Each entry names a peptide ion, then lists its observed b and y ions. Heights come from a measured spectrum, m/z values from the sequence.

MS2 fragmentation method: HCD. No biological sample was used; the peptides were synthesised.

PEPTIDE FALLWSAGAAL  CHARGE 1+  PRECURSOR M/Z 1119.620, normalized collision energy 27
- 203.139	7 (y2)
- 219.113	23 (b2)
- 332.197	100 (b3)
- 402.235	11 (y5)
- 445.281	58 (b4)
- 489.267	23 (y6)
- 631.360	63 (b5)
- 675.346	52 (y7)
- 718.392	30 (b6)
- 788.430	18 (y8)
- 789.429	25 (b7)
- 846.451	32 (b8)
- 901.514	10 (y9)
- 917.488	68 (b9)
- 988.525	75 (b10)

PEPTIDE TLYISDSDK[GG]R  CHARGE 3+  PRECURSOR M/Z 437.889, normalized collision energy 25
- 175.119	3 (y1)
- 215.139	32 (b2)
- 310.162	3 (y4²⁺)
- 378.202	7 (b3)
- 411.191	8 (y6²⁺)
- 417.257	15 (y2)
- 467.733	11 (y7²⁺)
- 532.284	5 (y3)
- 549.265	23 (y8²⁺)
- 605.807	1 (y9²⁺)
- 619.316	13 (y4)
- 734.343	12 (y5)
- 821.375	100 (y6)
- 934.459	8 (y7)

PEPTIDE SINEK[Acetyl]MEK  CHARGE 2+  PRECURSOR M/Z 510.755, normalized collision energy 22
- 147.113	5 (y1)
- 201.123	36 (b2)
- 276.155	3 (y2)
- 315.166	4 (b3)
- 407.196	4 (y3)
- 410.697	15 (y6²⁺)
- 444.209	2 (b4)
- 467.239	4 (y7²⁺)
- 577.301	6 (y4)
- 614.314	1 (b5)
- 706.344	9 (y5)
- 745.355	1 (b6)
- 820.387	100 (y6)
- 874.398	2 (b7)

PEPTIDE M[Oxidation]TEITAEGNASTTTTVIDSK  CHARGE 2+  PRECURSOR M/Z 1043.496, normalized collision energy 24
- 234.145	21 (y2)
- 249.090	44 (b2)
- 349.172	50 (y3)
- 378.133	39 (b3)
- 462.256	56 (y4)
- 491.217	64 (b4)
- 561.324	14 (y5)
- 592.265	29 (b5)
- 662.372	21 (y6)
- 663.302	24 (b6)
- 763.420	20 (y7)
- 792.344	32 (b7)
- 798.392	12 (y16²⁺)
- 854.934	8 (y17²⁺)
- 864.467	18 (y8)
- 965.515	21 (y9)
- 1052.547	50 (y10)
- 1123.584	27 (y11)
- 1237.627	27 (y12)
- 1294.649	92 (y13)
- 1423.691	73 (y14)
- 1494.728	42 (y15)
- 1595.776	100 (y16)
- 1624.737	8 (b16)
- 1708.860	17 (y17)

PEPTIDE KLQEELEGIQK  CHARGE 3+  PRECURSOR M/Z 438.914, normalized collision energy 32
- 147.113	30 (y1)
- 223.142	2 (y4²⁺)
- 242.186	19 (b2)
- 275.171	36 (y2)
- 314.669	1 (b5²⁺)
- 344.205	2 (y6²⁺)
- 370.245	20 (b3)
- 388.255	9 (y3)
- 445.277	100 (y4)
- 499.287	32 (b4)
- 574.320	80 (y5)
- 628.330	81 (b5)
- 687.404	23 (y6)
- 741.414	24 (b6)
- 816.446	2 (y7)
- 927.478	3 (b8)

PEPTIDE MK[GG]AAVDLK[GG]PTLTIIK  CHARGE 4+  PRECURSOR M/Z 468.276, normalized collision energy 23
- 147.113	18 (y1)
- 187.144	19 (y3²⁺)
- 187.596	3 (b2²⁺)
- 223.115	2 (b3²⁺)
- 237.668	18 (y4²⁺)
- 258.634	15 (b4²⁺)
- 260.197	26 (y2)
- 294.210	3 (y5²⁺)
- 308.168	12 (b5²⁺)
- 362.531	7 (b8³⁺)
- 365.681	14 (b6²⁺)
- 373.281	24 (y3)
- 374.186	13 (b2)
- 393.260	71 (y7²⁺)
- 422.223	4 (b7²⁺)
- 445.223	13 (b3)
- 452.282	4 (y11³⁺)
- 474.329	82 (y4)
- 514.329	49 (y8²⁺)
- 516.260	68 (b4)
- 543.292	19 (b8²⁺)
- 570.871	32 (y9²⁺)
- 587.413	22 (y5)
- 615.328	40 (b5)
- 628.385	47 (y10²⁺)
- 642.342	34 (b10²⁺)
- 677.919	22 (y11²⁺)
- 688.460	13 (y6)
- 698.884	18 (b11²⁺)
- 730.355	33 (b6)
- 749.408	8 (b12²⁺)
- 785.513	100 (y7)
- 843.439	18 (b7)
- 1085.577	5 (b8)

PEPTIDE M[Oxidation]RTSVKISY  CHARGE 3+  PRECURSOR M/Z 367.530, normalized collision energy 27
- 182.081	100 (y1)
- 246.615	4 (b4²⁺)
- 269.113	39 (y2)
- 304.144	6 (b2)
- 360.197	6 (b6²⁺)
- 382.197	6 (y3)
- 405.191	10 (b3)
- 416.739	16 (b7²⁺)
- 460.255	45 (b8²⁺)
- 477.274	14 (y8²⁺)
- 492.223	49 (b4)
- 510.292	96 (y4)
- 591.292	47 (b5)
- 609.361	24 (y5)
- 696.393	12 (y6)
- 719.387	22 (b6)

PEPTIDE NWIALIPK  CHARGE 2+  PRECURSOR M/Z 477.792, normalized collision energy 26
- 147.113	2 (y1)
- 244.166	54 (y2)
- 301.130	40 (b2)
- 357.250	8 (y3)
- 414.214	15 (b3)
- 420.771	8 (y7²⁺)
- 470.334	6 (y4)
- 485.251	5 (b4)
- 541.371	53 (y5)
- 598.335	5 (b5)
- 654.455	100 (y6)
- 711.419	2 (b6)
- 840.534	3 (y7)

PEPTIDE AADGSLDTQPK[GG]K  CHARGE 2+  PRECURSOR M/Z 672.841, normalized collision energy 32
- 143.081	17 (b2)
- 147.113	8 (y1)
- 258.108	8 (b3)
- 315.130	4 (b4)
- 389.251	6 (y2)
- 402.162	5 (b5)
- 486.303	100 (y3)
- 601.804	4 (y10²⁺)
- 614.362	5 (y4)
- 630.273	4 (b7)
- 715.410	23 (y5)
- 830.437	45 (y6)
- 943.521	24 (y7)
- 1030.553	14 (y8)
- 1087.574	15 (y9)
- 1202.601	17 (y10)

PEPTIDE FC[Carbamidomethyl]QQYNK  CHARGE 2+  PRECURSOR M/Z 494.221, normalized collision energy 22
- 147.113	18 (y1)
- 261.156	33 (y2)
- 308.106	82 (b2)
- 420.687	34 (y6²⁺)
- 424.219	22 (y3)
- 552.278	30 (y4)
- 564.224	19 (b4)
- 680.336	100 (y5)
- 840.367	50 (y6)
- 841.330	17 (b6)

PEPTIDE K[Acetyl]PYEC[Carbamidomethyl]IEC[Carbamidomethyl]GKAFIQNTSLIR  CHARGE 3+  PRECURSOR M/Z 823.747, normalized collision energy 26
- 175.119	17 (y1)
- 268.166	32 (b2)
- 288.203	4 (y2)
- 431.229	36 (b3)
- 488.319	12 (y4)
- 546.314	3 (y9²⁺)
- 560.271	26 (b4)
- 589.367	18 (y5)
- 645.880	10 (y11²⁺)
- 654.292	5 (b10²⁺)
- 674.391	10 (y12²⁺)
- 689.810	54 (b11²⁺)
- 703.410	45 (y6)
- 720.302	11 (b5)
- 754.406	33 (y13²⁺)
- 763.344	25 (b12²⁺)
- 818.927	22 (y14²⁺)
- 819.886	16 (b13²⁺)
- 831.468	92 (y7)
- 833.386	19 (b6)
- 875.469	21 (y15²⁺)
- 883.916	9 (b14²⁺)
- 944.552	53 (y8)
- 955.485	58 (y16²⁺)
- 962.429	26 (b7)
- 1020.006	51 (y17²⁺)
- 1091.621	59 (y9)
- 1101.538	81 (y18²⁺)
- 1122.459	14 (b8)
- 1150.064	100 (y19²⁺)
- 1162.658	59 (y10)
- 1179.481	13 (b9)
- 1347.774	5 (y12)
- 1507.805	4 (y13)

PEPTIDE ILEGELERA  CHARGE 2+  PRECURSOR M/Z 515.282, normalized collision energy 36
- 227.175	17 (b2)
- 246.156	8 (y2)
- 375.199	6 (y3)
- 488.283	14 (y4)
- 617.325	5 (y5)
- 674.347	53 (y6)
- 803.389	100 (y7)
- 916.473	34 (y8)

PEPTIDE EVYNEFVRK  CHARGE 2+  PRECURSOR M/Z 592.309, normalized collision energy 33
- 229.118	32 (b2)
- 303.214	19 (y2)
- 396.722	12 (y6²⁺)
- 402.282	10 (y3)
- 478.253	39 (y7²⁺)
- 549.351	37 (y4)
- 678.393	34 (y5)
- 792.436	58 (y6)
- 955.500	100 (y7)